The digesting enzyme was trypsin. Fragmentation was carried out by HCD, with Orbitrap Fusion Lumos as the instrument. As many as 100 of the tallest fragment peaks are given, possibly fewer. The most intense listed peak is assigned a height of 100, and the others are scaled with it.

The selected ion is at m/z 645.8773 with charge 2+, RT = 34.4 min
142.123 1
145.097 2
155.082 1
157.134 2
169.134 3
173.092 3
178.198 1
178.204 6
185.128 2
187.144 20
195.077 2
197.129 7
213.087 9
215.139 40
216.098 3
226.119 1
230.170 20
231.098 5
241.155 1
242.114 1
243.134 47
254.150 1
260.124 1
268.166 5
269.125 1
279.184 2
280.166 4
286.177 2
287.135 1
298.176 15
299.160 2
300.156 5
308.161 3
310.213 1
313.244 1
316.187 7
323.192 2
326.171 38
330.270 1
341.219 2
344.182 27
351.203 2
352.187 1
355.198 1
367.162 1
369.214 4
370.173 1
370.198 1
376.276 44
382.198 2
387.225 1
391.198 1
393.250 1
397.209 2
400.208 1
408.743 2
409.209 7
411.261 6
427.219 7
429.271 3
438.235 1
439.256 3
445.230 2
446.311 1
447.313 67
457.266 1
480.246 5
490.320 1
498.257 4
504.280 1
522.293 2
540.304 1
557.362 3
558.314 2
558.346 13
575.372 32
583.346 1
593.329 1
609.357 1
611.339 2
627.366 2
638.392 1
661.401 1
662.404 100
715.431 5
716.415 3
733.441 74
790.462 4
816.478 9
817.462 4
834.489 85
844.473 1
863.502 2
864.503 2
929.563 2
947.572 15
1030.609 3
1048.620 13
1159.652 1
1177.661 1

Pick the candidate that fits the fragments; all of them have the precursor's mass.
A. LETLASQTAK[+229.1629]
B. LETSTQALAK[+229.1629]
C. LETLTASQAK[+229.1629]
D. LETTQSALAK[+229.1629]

(C)
Matched fragment ions of the b and y series: 9 for A, 7 for B, 13 for C and 8 for D.

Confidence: confident, 99%
Fragment assignments: 145.097: int. TA-CO, 155.082: int. TA-H2O, 173.092: int. TA, 213.087: int. ET-H2O, 215.139: a_2, 216.098: int. SQ, 230.170: whole tag, 231.098: int. ET, 242.114: int. TAS-H2O, 243.134: b_2, 260.124: int. TAS, 268.166: int. LTA-H2O, 269.125: int. ASQ-H2O, 286.177: int. LTA, 287.135: int. ASQ, 316.187: a_3, 326.171: b_3-H2O, 344.182: b_3, 376.276: y_1, 387.225: int. TLTA, 408.743: y_6-H2O++, 429.271: a_4, 439.256: b_4-H2O, 445.230: int. ETLT, 447.313: y_2, 457.266: b_4, 540.304: b_5-H2O, 557.362: y_3-H2O, 558.314: b_5, 558.346: y_3-NH3, 575.372: y_3, 611.339: b_6-H2O, 662.404: y_4, 715.431: y_5-H2O, 716.415: y_5-NH3, 733.441: y_5, 816.478: y_6-H2O, 817.462: y_6-NH3, 834.489: y_6, 929.563: y_7-H2O, 947.572: y_7, 1030.609: y_8-H2O, 1048.620: y_8, 1159.652: y_9-H2O, 1177.661: y_9